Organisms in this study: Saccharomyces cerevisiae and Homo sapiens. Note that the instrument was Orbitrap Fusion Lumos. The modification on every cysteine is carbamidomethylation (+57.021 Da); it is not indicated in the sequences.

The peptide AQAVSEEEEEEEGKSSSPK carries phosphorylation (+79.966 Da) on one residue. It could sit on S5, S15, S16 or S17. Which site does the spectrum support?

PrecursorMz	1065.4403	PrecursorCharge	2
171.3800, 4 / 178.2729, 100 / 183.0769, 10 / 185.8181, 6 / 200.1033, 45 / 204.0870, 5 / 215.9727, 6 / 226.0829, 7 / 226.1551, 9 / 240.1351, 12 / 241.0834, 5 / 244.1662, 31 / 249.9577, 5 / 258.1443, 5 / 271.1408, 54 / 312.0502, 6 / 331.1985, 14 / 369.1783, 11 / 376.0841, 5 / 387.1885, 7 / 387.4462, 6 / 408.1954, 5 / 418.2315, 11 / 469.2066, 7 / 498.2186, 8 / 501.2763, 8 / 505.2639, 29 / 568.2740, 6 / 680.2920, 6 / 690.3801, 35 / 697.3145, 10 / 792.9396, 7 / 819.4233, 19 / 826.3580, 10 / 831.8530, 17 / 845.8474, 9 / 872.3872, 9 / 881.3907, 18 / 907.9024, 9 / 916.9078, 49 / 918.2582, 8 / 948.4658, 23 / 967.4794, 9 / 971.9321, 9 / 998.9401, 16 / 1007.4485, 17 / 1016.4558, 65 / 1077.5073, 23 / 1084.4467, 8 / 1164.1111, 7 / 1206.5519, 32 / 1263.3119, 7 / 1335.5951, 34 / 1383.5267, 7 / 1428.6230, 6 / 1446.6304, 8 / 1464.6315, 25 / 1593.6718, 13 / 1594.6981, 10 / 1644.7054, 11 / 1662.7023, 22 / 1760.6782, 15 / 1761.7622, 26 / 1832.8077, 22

A modification at S5 accounts for y7 at 690.3801, y11 at 1206.5519 and y12 at 1335.5951, whereas one at S15 does not. The signal assigned to y7 at 690.3801, y11 at 1206.5519 and y12 at 1335.5951 is compatible with S5 and not with S16. The ion evidence from y7 at 690.3801, y11 at 1206.5519 and y12 at 1335.5951 matches a modified S5 and not a modification on S17. AQAVS[+79.9663]EEEEEEEGKSSSPK, modified at S5.

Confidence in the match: 0.99
Peak labels: {"y2": 244.1662, "y3": 331.1985, "y4": 418.2315, "y5": 505.2639, "y7": 690.3801, "y8": 819.4233, "y9": 948.4658, "y10": 1077.5073, "y11": 1206.5519, "y12": 1335.5951, "y13": 1464.6315, "y14": 1593.6718, "y15": 1760.6782, "b2": 200.1033, "b3": 271.1408, "y2-18": 226.1551, "y13-18": 1446.6304, "y15-98": 1662.7023, "y15-98^2+": 831.8530, "y16-98": 1761.7622, "y16-98^2+": 881.3907, "y17-98": 1832.8077, "y17-98^2+": 916.9078, "b2-17": 183.0769, "b6-98": 568.2740, "b7-98": 697.3145, "b8-98": 826.3580, "b10-98": 1084.4467, "precursor-98^2+": 1016.4558, "y14 M+1": 1594.6981}